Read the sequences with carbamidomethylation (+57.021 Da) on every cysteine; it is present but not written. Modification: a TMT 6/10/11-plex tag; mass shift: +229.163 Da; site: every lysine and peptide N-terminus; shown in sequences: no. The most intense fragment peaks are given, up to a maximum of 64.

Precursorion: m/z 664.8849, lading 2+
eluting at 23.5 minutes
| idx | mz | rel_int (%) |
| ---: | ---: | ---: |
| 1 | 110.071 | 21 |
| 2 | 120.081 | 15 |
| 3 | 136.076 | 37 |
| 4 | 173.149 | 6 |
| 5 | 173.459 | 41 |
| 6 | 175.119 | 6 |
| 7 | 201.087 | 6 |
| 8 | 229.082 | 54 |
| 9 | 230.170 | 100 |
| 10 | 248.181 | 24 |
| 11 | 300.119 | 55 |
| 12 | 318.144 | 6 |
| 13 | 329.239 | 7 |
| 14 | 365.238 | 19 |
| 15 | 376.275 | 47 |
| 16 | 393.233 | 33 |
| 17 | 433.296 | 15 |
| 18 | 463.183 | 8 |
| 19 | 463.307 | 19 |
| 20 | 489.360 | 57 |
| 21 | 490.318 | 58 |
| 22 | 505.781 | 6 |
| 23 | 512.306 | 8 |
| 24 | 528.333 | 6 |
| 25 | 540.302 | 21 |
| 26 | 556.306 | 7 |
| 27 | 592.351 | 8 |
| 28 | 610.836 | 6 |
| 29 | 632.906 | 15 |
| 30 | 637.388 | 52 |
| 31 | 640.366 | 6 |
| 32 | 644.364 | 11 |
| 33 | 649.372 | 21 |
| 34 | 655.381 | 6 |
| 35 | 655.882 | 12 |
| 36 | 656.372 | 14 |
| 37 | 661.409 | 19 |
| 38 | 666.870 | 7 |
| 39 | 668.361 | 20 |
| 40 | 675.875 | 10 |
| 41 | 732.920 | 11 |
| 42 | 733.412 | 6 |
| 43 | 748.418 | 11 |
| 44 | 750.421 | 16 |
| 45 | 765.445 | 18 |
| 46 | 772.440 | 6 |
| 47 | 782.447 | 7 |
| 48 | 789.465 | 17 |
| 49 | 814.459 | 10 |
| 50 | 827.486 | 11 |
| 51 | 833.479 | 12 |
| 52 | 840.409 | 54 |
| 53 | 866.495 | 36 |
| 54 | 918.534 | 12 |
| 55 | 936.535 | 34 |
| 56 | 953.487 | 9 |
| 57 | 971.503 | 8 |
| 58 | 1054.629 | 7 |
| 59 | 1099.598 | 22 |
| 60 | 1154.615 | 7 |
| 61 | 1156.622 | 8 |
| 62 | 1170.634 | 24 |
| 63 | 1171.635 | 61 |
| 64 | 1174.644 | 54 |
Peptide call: YFQGDLK
Certainty: fairly confident
Mods: only the fixed ones
Elemental formula: C57[13C]8H99N11[15N]2O16
Mass error: +0.8 ppm
Cleavages seen: 5 of 6
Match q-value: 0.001
Measured neutral mass: 1327.755 Da
Peak annotations:
| m/z | ion |
|---|---|
| 230.170 | whole tag |
| 489.360 | y2 |
| 840.409 | b5 |
| 376.275 | y1 |
| 136.076 | immonium Y |
| 936.535 | y6 |
| 393.233 | b1 |
| 540.302 | b2 |
| 668.361 | b3 |
| 661.409 | y4 |
| 365.238 | a1 |
| 789.465 | y5 |
| 120.081 | immonium F |
| 656.372 | precursor-NH3(2+) |
| 655.882 | precursor-H2O(2+) |
| 953.487 | b6 |
| 512.306 | a2 |
| 772.440 | y5-NH3 |
| 640.366 | a3 |

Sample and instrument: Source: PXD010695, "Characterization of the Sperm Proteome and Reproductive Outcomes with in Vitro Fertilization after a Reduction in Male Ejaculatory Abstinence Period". Sample: Homo sapiens. Experimental condition: material: sperm from semen; clinical group: normal. Proteolytic enzyme: trypsin. MS instrument: Orbitrap Fusion | fragmentation: HCD.